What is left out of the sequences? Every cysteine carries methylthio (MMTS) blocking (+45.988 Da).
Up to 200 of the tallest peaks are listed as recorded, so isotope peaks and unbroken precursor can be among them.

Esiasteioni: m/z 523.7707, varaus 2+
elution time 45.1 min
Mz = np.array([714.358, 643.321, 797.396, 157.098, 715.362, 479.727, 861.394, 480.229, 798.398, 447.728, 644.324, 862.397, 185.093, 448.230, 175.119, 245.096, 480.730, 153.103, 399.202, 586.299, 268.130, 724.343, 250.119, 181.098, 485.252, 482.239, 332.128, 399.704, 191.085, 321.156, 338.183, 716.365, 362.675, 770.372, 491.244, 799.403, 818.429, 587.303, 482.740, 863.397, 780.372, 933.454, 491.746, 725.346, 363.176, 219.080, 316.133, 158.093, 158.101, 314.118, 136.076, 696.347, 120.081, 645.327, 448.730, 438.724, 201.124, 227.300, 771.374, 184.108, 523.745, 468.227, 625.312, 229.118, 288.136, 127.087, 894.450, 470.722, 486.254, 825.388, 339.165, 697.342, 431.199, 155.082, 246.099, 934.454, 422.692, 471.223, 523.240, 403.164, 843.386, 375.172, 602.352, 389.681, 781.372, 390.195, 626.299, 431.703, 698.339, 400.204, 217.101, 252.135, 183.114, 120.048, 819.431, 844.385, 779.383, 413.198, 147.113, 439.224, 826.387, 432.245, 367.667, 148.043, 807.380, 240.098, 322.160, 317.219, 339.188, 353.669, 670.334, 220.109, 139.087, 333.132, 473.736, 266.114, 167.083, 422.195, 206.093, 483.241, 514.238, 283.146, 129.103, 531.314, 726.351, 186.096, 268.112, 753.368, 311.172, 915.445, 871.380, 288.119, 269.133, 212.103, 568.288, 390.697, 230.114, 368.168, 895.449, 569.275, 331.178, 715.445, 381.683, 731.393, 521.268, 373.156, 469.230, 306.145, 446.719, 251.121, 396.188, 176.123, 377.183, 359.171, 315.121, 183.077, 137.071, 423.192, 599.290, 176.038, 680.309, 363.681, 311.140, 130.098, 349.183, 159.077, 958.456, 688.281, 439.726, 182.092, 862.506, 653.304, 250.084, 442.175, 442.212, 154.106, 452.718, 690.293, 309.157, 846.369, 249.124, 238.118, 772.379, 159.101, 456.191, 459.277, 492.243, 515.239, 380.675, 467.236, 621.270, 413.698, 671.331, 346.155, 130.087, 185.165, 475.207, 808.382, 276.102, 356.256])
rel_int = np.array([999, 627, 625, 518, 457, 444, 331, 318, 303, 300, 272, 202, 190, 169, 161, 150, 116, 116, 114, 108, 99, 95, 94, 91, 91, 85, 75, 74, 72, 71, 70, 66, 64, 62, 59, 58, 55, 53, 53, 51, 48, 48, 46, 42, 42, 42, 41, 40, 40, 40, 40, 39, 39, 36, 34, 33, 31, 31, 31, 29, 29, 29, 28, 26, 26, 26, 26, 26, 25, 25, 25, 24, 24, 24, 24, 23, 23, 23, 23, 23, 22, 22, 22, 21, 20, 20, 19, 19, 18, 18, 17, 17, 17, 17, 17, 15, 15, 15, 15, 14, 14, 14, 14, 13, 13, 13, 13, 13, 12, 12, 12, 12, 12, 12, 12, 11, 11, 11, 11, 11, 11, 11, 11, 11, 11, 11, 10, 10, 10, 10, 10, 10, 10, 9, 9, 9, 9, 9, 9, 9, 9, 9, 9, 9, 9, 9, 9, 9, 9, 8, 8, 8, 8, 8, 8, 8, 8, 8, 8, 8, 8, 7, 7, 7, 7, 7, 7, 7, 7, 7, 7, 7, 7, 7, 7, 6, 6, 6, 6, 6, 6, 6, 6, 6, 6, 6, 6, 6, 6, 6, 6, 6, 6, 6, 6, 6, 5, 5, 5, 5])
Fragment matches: y1 147.11; y3 317.22; y4 432.25; y5 531.31; y6 602.35; y7 731.39; y8 818.43; y9 933.45; b2 229.12; y1-H2O 129.10; y1-NH3 130.09; y9-H2O 915.45; a2 201.12; y8 iso1 819.43; y9 iso1 934.45
Peptide: IDSEAVDAVK (0.99)
Mods: none | Theoretical neutral mass: 1045.5292 Da | Precursor error: -2.2 ppm | Cleavages seen: 8 of 9 | Precursor neutral mass: 1045.527 Da

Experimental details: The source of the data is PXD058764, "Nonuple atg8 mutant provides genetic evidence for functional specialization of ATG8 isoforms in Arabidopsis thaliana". The sample was obtained from Arabidopsis thaliana. Experimental condition: strain: Col-0; material: seedlings, 7-day-old; extract: streptavidin pull-down of biotinylated proteins, on-bead trypsin digest. Proteins were cut into peptides with trypsin. The spectra come from Orbitrap Exploris 480, and fragmentation was by HCD.